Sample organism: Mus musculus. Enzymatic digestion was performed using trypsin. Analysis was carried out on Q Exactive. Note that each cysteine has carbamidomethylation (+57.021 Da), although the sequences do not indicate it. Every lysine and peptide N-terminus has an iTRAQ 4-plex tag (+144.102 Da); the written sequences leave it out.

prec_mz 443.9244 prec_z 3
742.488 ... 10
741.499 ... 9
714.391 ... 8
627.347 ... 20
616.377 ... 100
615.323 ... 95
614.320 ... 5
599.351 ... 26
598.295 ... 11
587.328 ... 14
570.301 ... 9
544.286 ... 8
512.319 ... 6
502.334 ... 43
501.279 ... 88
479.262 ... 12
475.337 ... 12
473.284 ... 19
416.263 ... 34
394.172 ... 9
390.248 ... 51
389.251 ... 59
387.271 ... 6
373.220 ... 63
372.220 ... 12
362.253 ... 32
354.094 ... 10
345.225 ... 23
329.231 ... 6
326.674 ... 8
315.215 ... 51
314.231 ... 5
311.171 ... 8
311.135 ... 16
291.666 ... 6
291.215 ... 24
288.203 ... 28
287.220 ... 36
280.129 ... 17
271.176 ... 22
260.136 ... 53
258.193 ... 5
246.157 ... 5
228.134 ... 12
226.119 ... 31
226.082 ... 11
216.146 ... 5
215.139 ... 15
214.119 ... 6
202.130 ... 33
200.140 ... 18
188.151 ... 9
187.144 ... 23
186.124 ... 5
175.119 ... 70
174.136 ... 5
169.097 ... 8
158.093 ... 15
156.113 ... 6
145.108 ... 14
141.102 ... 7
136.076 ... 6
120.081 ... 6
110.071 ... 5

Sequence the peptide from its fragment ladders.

For precursor m/z 443.9244 and charge 3+: neutral mass 1328.751 Da.

y ladder from the C-terminus, baseline water + proton = 19.018:
y1 175.119: +156.101 = R
y2 288.203: +113.084 = L/I
y3 389.251: +101.048 = T
y4 502.334: +113.083 = L/I
y5 616.377: +114.043 = N
Subtract the last y ion from the whole peptide (MH+): 713.38 = unidentified residues

Beginning at a proton (1.007), read the b ions from the N-terminus:
b1 260.136: +259.129 = D with the terminal +144.10
b2 373.220: +113.084 = L/I
b3 501.279: +128.059 = Q
b4 615.323: +114.044 = N
b5 714.391: +99.068 = V

DLQNVNITLR is the matched peptide, and its calculated mass is 1328.753 Da. The ladders do not distinguish L from I.

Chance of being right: 99%
Assignments: 145.108 [cleaved tag], 158.093 [y1-NH3], 175.119 [y1], 186.124 [y3-H2O++], 187.144 [internal IT-CO], 200.140 [internal NI-CO], 214.119 [internal NV], 215.139 [internal IT], 228.134 [internal NI], 260.136 [b1], 271.176 [y2-NH3], 288.203 [y2], 345.225 [a2], 372.220 [y3-NH3], 373.220 [b2], 389.251 [y3], 473.284 [a3], 501.279 [b3], 502.334 [y4], 587.328 [a4], 598.295 [b4-NH3], 599.351 [y5-NH3], 615.323 [b4], 616.377 [y5], 714.391 [b5]